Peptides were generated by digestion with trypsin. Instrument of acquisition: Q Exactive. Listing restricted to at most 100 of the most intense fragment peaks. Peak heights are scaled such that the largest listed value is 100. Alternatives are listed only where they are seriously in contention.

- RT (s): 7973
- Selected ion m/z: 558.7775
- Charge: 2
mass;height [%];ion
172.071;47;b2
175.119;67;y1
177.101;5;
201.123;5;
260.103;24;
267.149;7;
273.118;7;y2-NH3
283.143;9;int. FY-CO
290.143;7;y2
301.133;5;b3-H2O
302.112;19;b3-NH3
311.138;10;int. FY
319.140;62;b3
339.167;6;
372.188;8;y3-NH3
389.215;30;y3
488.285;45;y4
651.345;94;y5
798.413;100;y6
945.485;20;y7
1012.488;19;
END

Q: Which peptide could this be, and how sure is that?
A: NGFFYVVDR
Chance of being right: 99%
Competing matches: none

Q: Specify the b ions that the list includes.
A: b2 and b3.

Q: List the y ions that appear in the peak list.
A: y1, y2, y3, y4, y5, y6 and y7.

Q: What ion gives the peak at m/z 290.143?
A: m/z 290.143 is due to y2, that is, the last 2 residues (DR), charge 1+.

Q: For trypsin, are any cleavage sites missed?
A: None present.